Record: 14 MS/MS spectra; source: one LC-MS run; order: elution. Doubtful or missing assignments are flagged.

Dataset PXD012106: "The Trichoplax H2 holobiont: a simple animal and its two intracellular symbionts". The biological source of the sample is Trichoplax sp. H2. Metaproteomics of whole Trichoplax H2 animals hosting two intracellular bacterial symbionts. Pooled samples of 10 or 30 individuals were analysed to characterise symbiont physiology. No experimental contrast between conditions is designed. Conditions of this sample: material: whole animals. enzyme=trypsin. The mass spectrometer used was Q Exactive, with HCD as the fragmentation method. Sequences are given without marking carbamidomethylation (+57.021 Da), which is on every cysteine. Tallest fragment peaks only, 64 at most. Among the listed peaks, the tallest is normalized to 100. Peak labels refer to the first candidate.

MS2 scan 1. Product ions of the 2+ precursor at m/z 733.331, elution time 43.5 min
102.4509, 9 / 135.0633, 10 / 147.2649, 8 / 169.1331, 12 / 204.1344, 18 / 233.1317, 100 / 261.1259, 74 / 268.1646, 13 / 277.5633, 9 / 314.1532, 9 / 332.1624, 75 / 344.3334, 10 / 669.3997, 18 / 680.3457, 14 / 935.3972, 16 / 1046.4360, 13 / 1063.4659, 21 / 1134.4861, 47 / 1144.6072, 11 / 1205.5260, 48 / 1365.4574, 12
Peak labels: 204.1344 is y2 +GK, 935.3972 is y9, 1063.4659 is y10 +Q, 1134.4861 is y11 +A, 1205.5260 is y12 +A, 261.1259 is b2 +M(ox)L, 332.1624 is b3 +A, 1046.4360 is y10-NH3, 268.1646 is b3-CH4SO, 314.1532 is b3-H2O, 233.1317 is a2
Assignment: M(ox)LAAQDDNTNTAGK (confidence 90%)
Theoretical neutral mass: 1464.6515 Da | Share of listed intensity explained: 79% | Bonds covered: 5 of 13 | Order taken from the database: M1-L2, D6-A12, G13-K14

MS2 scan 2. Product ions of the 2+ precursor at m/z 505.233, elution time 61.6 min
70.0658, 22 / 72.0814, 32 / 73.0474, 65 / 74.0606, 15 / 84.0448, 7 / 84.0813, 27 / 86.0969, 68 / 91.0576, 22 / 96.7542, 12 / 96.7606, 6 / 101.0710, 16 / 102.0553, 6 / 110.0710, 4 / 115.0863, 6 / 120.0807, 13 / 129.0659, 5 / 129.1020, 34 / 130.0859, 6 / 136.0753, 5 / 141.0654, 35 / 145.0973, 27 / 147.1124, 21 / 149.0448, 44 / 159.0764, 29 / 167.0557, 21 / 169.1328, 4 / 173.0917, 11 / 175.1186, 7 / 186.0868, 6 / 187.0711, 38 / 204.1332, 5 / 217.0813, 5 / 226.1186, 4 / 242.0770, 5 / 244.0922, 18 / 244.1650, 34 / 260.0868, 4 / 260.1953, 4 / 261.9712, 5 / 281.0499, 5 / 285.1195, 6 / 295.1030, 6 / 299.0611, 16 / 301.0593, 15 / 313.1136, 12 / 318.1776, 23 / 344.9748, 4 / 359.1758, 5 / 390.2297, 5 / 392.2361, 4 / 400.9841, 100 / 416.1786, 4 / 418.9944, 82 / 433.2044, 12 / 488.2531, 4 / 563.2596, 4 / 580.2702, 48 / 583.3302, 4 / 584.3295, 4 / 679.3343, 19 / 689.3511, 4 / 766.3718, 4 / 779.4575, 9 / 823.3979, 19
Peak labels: 147.1124 is y1 +K, 204.1332 is y2 +G, 318.1776 is y3 +N, 433.2044 is y4 +D, 580.2702 is y5 +F, 679.3343 is y6 +V, 766.3718 is y7 +S, 823.3979 is y8 +G, 187.0711 is b2 +AD, 244.0922 is b3 +G, 129.1020 is y1-H2O, 130.0859 is y1-NH3, 416.1786 is y4-NH3, 313.1136 is b4-H2O, 159.0764 is a2, 242.0770 is int(DGS-H2O), 260.0868 is int(DGS), 72.0814 is imm(V), 84.0813 is imm(K-NH3), 120.0807 is imm(F)
Assignment: ADGSVFDNGK (confidence 99%)
Theoretical neutral mass: 1008.4512 Da | Share of listed intensity explained: 33% | Bonds covered: 8 of 9 | Order taken from the database: A1-D2

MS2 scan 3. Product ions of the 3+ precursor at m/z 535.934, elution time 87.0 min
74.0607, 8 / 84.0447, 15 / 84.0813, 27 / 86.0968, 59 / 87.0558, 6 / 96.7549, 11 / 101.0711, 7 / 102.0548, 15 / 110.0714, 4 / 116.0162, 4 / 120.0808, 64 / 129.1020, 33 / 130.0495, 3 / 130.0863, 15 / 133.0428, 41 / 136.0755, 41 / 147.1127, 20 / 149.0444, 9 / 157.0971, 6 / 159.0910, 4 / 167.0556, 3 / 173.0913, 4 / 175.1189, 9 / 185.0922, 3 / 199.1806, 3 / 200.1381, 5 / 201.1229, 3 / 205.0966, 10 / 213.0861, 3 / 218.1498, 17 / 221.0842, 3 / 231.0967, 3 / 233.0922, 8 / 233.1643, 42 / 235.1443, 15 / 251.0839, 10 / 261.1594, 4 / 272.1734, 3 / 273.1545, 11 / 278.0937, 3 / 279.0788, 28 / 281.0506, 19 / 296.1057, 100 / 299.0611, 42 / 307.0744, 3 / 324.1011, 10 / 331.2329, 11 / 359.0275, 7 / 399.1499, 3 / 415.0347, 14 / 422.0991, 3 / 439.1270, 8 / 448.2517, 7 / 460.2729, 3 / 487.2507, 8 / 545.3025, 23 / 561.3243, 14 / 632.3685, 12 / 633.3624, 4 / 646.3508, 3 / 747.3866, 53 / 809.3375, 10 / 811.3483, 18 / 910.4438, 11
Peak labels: 175.1189 is y1 +R, 448.2517 is y4 +SVS, 545.3025 is y5 +P, 273.1545 is y5++, 646.3508 is y6 +T, 74.0607 is imm(T), 84.0447 is imm(E-H2O), 84.0813 is imm(K-NH3), 101.0711 is imm(Q), 102.0548 is imm(E), 159.0910 is imm(W)
Assignment: KTSWEQAETPSVSR (confidence 90%)
Theoretical neutral mass: 1604.7794 Da | Share of listed intensity explained: 14% | Bonds covered: 4 of 13 | Order taken from the database: K1-E8, S11-S13
Probably co-isolated: CYDATELAK (2+), giving 147.1127 is y1, 218.1498 is y2, 324.1011 is b2, 331.2329 is y3, 439.1270 is b3, 460.2729 is y4, 561.3243 is y5, 747.3866 is y7, 910.4438 is y8

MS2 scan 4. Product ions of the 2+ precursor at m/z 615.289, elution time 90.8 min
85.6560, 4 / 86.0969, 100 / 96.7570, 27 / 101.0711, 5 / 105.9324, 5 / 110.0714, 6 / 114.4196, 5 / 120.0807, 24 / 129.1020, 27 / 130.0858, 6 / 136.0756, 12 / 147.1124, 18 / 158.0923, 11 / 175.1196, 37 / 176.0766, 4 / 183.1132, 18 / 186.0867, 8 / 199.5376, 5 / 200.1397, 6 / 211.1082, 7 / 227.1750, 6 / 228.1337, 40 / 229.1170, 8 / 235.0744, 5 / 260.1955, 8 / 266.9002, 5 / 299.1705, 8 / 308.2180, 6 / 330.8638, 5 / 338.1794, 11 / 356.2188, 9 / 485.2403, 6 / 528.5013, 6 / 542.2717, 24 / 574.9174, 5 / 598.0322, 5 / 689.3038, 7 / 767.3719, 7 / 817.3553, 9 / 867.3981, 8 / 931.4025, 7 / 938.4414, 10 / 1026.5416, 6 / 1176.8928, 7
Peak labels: 175.1196 is y1 +R, 338.1794 is y2 +Y, 542.2717 is y4 +GF, 689.3038 is y5 +M(ox), 817.3553 is y6 +Q, 931.4025 is y7 +N, 228.1337 is b2 +LN, 299.1705 is b3 +A, 158.0923 is y1-NH3, 938.4414 is y8-CH4SO, 211.1082 is b2-NH3, 200.1397 is a2, 186.0867 is int(NA), 86.0969 is imm(L/I), 101.0711 is imm(Q), 120.0807 is imm(F), 136.0756 is imm(Y)
Assignment: LNANQM(ox)GFYR (confidence 99%)
Theoretical neutral mass: 1228.5659 Da | Share of listed intensity explained: 59% | Bonds covered: 7 of 9 | Order taken from the database: L1-N2, G7-F8

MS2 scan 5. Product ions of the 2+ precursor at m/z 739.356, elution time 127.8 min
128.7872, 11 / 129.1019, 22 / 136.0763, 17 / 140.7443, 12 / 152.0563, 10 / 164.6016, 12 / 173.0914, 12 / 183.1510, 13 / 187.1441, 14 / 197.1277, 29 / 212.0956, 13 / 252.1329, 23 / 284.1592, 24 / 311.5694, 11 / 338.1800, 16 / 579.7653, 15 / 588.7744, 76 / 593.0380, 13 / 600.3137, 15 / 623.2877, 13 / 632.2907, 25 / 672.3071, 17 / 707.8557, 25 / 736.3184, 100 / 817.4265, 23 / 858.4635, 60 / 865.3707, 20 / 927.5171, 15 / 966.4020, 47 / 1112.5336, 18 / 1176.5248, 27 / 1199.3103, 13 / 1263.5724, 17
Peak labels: 736.3184 is y6, 865.3707 is y7 +E, 966.4020 is y8 +T, 1176.5248 is y10 +PL, 588.7744 is y10++, 1263.5724 is y11 +S, 632.2907 is y11++, 129.1019 is y1-H2O, 579.7653 is y10-H2O++, 623.2877 is y11-H2O++, 197.1277 is b2-H2O, 284.1592 is b3-H2O, 187.1441 is a2
Assignment: ITSPLTEPESM(ox)EK (confidence 90%)
Theoretical neutral mass: 1476.7018 Da | Share of listed intensity explained: 55% | Bonds covered: 5 of 12 | Order taken from the database: I1-T2, P4-L5, P8-K13

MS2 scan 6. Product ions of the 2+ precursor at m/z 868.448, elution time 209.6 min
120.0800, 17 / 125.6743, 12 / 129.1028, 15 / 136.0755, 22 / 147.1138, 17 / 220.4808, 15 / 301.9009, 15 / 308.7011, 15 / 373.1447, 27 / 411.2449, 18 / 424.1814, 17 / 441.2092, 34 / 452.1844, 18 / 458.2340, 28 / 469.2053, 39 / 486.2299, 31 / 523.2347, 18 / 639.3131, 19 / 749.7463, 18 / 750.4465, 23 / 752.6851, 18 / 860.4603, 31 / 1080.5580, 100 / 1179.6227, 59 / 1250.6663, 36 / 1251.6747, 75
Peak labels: 147.1138 is y1 +K, 860.4603 is y8, 1080.5580 is y10 +GY, 1179.6227 is y11 +V, 1250.6663 is y12 +A, 373.1447 is b4, 486.2299 is b5 +I, 129.1028 is y1-H2O, 469.2053 is b5-NH3, 639.3131 is b7-NH3, 458.2340 is a5, 136.0755 is imm(Y)
Assignment: GSNNIAVGYDEGSILVK (confidence 90%)
Theoretical neutral mass: 1734.8788 Da | Share of listed intensity explained: 58% | Bonds covered: 6 of 16 | Order taken from the database: G1-N4, G8-Y9, D10-V16

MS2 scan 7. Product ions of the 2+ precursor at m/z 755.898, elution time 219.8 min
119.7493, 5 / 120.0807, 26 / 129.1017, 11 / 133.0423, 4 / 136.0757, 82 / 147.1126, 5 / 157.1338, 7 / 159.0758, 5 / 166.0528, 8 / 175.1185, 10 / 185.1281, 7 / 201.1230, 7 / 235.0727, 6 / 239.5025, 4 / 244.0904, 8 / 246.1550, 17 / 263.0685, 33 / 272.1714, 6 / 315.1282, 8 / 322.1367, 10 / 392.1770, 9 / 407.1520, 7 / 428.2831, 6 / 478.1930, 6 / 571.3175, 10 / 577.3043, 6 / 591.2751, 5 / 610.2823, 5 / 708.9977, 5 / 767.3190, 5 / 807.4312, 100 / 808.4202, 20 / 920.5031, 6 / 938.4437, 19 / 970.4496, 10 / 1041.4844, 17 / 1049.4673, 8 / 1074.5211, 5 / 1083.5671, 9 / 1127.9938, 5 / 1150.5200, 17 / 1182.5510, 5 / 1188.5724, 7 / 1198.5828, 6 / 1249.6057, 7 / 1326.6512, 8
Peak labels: 175.1185 is y1 +R, 807.4312 is y7, 920.5031 is y8 +I, 1083.5671 is y9 +Y, 1198.5828 is y10 +D, 1326.6512 is y11 +Q, 185.1281 is b2 +IA, 591.2751 is b5 +QDY, 157.1338 is a2, 244.0904 is int(QD), 315.1282 is int(AQD), 392.1770 is int(DYI), 407.1520 is int(QDY), 478.1930 is int(AQDY), 120.0807 is imm(F), 136.0757 is imm(Y)
Assignment: IAQDYIPVSTTFR (confidence 90%)
Theoretical neutral mass: 1509.7827 Da | Share of listed intensity explained: 52% | Bonds covered: 6 of 12 | Order taken from the database: I1-A2, P7-F12

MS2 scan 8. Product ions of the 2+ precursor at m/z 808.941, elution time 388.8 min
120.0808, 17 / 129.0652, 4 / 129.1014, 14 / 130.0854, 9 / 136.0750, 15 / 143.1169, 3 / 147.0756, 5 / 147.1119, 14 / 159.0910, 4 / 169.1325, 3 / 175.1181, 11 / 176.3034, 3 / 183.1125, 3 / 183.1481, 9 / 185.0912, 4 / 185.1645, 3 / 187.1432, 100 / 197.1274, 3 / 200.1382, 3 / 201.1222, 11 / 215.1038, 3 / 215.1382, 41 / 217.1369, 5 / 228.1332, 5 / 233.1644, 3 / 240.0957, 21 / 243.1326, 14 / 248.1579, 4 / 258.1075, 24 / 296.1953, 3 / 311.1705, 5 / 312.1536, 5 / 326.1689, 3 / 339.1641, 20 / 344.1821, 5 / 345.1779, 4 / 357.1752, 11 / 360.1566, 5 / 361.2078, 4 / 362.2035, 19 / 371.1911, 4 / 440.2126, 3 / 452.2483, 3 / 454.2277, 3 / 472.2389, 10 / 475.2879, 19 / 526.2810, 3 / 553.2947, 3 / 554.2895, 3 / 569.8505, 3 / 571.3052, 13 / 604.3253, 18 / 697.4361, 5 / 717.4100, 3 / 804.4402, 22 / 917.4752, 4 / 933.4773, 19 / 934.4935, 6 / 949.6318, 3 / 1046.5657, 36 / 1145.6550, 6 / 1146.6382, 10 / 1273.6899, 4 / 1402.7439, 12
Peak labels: 147.1119 is y1 +K, 248.1579 is y2 +T, 362.2035 is y3 +N, 475.2879 is y4 +L, 604.3253 is y5 +E, 717.4100 is y6 +I, 804.4402 is y7 +S, 933.4773 is y8 +E, 1046.5657 is y9 +I, 1273.6899 is y11 +QV, 1402.7439 is y12 +E, 215.1382 is b2 +TI, 344.1821 is b3 +E, 472.2389 is b4 +Q, 571.3052 is b5 +V, 129.1014 is y1-H2O, 130.0854 is y1-NH3, 345.1779 is y3-NH3, 197.1274 is b2-H2O, 326.1689 is b3-H2O, 454.2277 is b4-H2O, 553.2947 is b5-H2O, 187.1432 is a2, 183.1125 is int(SI-H2O), 200.1382 is int(QV-CO), 201.1222 is int(SI), 228.1332 is int(QV), 240.0957 is int(EQ-H2O), 243.1326 is int(IE), 258.1075 is int(EQ), 339.1641 is int(EQV-H2O), 357.1752 is int(EQV), 371.1911 is int(IEQ)
Assignment: TIEQVIESIELNTK (confidence 99%)
Theoretical neutral mass: 1615.8669 Da | Share of listed intensity explained: 75% | Bonds covered: 12 of 13 | Order taken from the database: T1-I2

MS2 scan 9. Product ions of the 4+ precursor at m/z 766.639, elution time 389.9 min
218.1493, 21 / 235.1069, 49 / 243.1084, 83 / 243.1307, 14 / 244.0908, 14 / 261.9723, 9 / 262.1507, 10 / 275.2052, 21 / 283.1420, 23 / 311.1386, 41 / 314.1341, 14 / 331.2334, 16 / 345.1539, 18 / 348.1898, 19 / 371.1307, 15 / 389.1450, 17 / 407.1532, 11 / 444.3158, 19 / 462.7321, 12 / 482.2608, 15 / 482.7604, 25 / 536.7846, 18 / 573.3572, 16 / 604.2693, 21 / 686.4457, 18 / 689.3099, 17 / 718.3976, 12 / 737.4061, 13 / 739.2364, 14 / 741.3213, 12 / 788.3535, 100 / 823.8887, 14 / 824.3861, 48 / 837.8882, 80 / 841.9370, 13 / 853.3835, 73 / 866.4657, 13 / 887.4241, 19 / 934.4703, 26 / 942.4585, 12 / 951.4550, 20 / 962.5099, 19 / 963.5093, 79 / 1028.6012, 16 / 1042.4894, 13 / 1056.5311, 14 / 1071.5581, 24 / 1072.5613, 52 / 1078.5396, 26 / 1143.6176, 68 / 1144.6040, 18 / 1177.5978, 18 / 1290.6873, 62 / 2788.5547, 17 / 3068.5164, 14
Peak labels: 275.2052 is y2 +KK, 737.4061 is y6, 866.4657 is y7 +E, 963.5093 is y8 +P, 482.2608 is y8++, 1078.5396 is y9 +D, 1177.5978 is y10 +V, 1290.6873 is y11 +L, 934.4703 is y25+++, 604.2693 is b10++, 788.3535 is b14++, 837.8882 is b15++ +V, 887.4241 is b16++ +V, 235.1069 is a2, 348.1898 is int(YIA), 689.3099 is int(PEYIAD)
Assignment: DFVDHIDHIDPVDGVVLVDPEYIADKK (confidence 90%)
Theoretical neutral mass: 3062.5237 Da | Share of listed intensity explained: 40% | Bonds covered: 11 of 26 | Order taken from the database: D1-F2, V3-D10, P11-G14, Y22-D25

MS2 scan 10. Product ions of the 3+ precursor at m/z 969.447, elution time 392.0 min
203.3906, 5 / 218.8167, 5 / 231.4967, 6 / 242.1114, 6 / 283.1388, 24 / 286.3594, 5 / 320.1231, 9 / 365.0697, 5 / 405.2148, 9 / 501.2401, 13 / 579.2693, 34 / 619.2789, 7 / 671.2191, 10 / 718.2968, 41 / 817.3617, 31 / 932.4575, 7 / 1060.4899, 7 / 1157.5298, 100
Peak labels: 501.2401 is y4, 718.2968 is y6 +GC, 817.3617 is y7 +V, 1060.4899 is y10 +GSV, 1157.5298 is y11 +P, 579.2693 is y11++, 320.1231 is b3 +FDG, 619.2789 is b5 +LW, 242.1114 is int(PGS), 283.1388 is int(PAN)
Assignment: FDGLWIDMNEPANFVPGSVVGCPNDR (confidence 90%)
Theoretical neutral mass: 2905.3163 Da | Share of listed intensity explained: 84% | Bonds covered: 7 of 25 | Order taken from the database: F1-G3, L4-W5, I6-V15, G17-V19, G21-C22, P23-R26

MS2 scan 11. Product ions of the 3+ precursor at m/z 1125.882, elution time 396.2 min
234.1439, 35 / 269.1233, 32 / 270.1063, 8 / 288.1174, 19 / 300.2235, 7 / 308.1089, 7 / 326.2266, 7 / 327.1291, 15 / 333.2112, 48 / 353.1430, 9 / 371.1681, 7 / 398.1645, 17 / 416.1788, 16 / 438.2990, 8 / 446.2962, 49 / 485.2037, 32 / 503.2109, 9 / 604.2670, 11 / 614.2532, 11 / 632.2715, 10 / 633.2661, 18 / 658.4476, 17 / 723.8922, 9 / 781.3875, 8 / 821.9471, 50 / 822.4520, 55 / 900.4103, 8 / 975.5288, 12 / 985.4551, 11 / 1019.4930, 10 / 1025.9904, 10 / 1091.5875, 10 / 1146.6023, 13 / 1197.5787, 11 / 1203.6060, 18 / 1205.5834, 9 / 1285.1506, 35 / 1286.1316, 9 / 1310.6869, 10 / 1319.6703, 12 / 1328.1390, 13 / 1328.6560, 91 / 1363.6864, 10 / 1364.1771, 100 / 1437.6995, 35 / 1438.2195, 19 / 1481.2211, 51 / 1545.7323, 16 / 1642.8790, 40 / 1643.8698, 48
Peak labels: 234.1439 is y2 +SK, 333.2112 is y3 +V, 446.2962 is y4 +I, 658.4476 is y6 +LV, 975.5288 is y9 +SDD, 1205.5834 is y11 +DD, 723.8922 is y13++ +KL, 1642.8790 is y15 +PV, 821.9471 is y15++, 1328.1390 is y23++, 1363.6864 is y24++ +A, 416.1788 is b5, 503.2109 is b6 +S, 1319.6703 is y23-NH3++, 269.1233 is b4-H2O, 398.1645 is b5-H2O, 485.2037 is b6-H2O, 632.2715 is b7-H2O, 270.1063 is int(SAE-H2O), 288.1174 is int(SAE), 822.4520 is y15++ M+1, 1643.8698 is y15 M+1
Assignment: GASAESFASYNMEQFLPVKLDDSDDLVIVSK (confidence 90%)
Theoretical neutral mass: 3374.6228 Da | Share of listed intensity explained: 49% | Bonds covered: 12 of 30 | Order taken from the database: G1-E5, S9-L16, P17-V18, K19-L20, S23-D25, L26-V27, S30-K31

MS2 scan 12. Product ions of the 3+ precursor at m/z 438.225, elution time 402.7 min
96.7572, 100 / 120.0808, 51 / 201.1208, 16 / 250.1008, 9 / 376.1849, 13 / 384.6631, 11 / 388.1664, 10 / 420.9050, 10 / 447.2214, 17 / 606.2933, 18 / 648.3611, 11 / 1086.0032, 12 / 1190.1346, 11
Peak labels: 606.2933 is y5, 376.1849 is b3 +DLF, 447.2214 is b4 +A, 201.1208 is a2, 120.0808 is imm(F)
Assignment: DLFAFIADCIK (confidence 90%)
Theoretical neutral mass: 1311.6533 Da | Share of listed intensity explained: 40% | Bonds covered: 3 of 10 | Order taken from the database: D1-F3, F5-I6, A7-K11

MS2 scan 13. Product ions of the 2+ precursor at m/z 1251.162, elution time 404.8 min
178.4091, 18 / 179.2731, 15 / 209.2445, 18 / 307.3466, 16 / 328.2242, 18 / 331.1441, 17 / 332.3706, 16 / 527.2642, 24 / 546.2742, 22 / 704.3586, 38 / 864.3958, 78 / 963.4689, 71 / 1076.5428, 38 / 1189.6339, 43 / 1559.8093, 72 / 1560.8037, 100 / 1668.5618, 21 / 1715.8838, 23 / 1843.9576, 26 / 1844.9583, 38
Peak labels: 704.3586 is y6, 864.3958 is y7 +C, 963.4689 is y8 +V, 1076.5428 is y9 +I, 1189.6339 is y10 +L, 1559.8093 is y14, 1715.8838 is y16 +GV, 1843.9576 is y18 +GA, 328.2242 is b3 +TLL, 527.2642 is b5-H2O, 331.1441 is int(LCG), 1560.8037 is y14 M+1, 1844.9583 is y18 M+1
Assignment: TLLCGLGAGVGEAILIVCPMETVK (confidence 90%)
Theoretical neutral mass: 2500.3103 Da | Share of listed intensity explained: 82% | Bonds covered: 9 of 23 | Order taken from the database: T1-L3, C4-L6, G7-A8, G9-V10, G11-I14, P19-K24

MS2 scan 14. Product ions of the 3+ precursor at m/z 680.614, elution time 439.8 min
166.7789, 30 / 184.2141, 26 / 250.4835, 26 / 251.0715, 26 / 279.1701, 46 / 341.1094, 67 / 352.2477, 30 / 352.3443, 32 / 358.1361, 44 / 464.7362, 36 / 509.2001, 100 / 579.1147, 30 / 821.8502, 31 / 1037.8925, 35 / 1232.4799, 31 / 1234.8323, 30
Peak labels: 279.1701 is y2 +FL, 341.1094 is b4
Assignment: (pyro)-QGGDCVQCLVEWCDAFL (confidence 60%)